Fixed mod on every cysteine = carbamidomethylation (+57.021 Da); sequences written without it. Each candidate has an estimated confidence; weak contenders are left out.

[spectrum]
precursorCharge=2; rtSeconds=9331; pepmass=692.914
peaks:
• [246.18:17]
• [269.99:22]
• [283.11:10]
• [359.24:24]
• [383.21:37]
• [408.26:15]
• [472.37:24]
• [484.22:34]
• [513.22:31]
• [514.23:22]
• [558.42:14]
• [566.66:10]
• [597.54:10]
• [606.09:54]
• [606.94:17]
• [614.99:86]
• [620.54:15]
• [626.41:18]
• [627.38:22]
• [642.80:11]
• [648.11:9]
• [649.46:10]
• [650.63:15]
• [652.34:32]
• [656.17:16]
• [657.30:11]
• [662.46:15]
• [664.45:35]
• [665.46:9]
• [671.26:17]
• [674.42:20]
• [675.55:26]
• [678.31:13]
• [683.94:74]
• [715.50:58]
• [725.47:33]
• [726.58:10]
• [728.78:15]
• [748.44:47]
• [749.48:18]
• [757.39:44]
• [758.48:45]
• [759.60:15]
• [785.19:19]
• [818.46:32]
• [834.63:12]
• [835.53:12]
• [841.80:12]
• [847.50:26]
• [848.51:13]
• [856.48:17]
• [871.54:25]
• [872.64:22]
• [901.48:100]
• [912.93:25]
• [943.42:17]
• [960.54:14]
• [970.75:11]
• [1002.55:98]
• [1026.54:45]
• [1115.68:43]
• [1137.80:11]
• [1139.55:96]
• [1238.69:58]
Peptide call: [+43.0058]-LILTWDQLIVK - good, 90%
Modified residues: carbamylation on the N-terminus
Chemical formula: C66H109N15O17
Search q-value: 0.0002
From protein: Flagellar protein FliT (fliT, P39740)
Location: 59-69
Peak assignments: 246.18 -> y2+ | 359.24 -> y3+ | 383.21 -> b3+ | 472.37 -> y4+ | 484.22 -> b4+ | 558.42 -> y9++ | 614.99 -> y10++ | 652.34 -> b5-H2O+ | 683.94 -> parent-H2O++ | 715.50 -> y6+ | 901.48 -> y7+ | 1002.55 -> y8+ | 1026.54 -> b8+ | 1115.68 -> y9+ | 1139.55 -> b9+ | 1238.69 -> b10+

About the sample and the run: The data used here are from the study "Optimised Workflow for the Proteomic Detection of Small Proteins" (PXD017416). Species: Bacillus subtilis subsp. subtilis str. 168. Sample details: strain: 168 trp+; material: cells; extract: Lys-C digest; method: LTQ Orbitrap Elite, CID. Fragmentation was done with CID. Fragment tolerance: 0.5 m/z.